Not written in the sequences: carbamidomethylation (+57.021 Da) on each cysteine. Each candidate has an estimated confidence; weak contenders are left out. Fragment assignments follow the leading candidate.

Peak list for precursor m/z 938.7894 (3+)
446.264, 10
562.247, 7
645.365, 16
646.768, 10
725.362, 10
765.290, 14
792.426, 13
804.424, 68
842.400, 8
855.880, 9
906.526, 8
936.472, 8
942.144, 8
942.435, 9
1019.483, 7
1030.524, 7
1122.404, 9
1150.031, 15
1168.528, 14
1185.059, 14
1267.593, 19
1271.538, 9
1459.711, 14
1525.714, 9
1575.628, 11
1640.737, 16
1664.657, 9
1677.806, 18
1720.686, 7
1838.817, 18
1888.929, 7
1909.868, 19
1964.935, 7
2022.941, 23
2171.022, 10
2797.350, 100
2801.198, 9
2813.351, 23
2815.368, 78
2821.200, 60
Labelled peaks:
| m/z | ion |
|---|---|
| 446.264 | y4 |
| 645.365 | y6 +QA |
| 792.426 | y7 +F |
| 725.362 | b7 |
| 1168.528 | b11 |
| 1267.593 | b12 +V |
| 855.880 | b16++ |
| 1838.817 | b17 +Q |
| 1909.868 | b18 +A |
| 2022.941 | b19 +L |
| 1185.059 | b22++ +FQA |
Peptide call: RDPDAGIDEAQVEQDAQALFQAGELK (0.90)
PTMs: none
Chemical formula: C119H188N34O45
Precursor mass error: -0.1 ppm
Bonds covered: 9 of 25
Protein's organism: Homo sapiens
Observed mass: 2813.346 Da
Specificity: one end was not made by the enzyme
Residues whose order the peaks leave open: R1-I7, D8-Q11, E13-A16, Q21-A22, G23-K26

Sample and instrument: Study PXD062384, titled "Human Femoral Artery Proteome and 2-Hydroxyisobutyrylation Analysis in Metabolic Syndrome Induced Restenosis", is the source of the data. Source species: Homo sapiens. Proteins were subjected to digestion with trypsin. Which instrument? timsTOF Pro. Processing: isotope clusters collapsed and converted to charge 1; other peaks left as measured.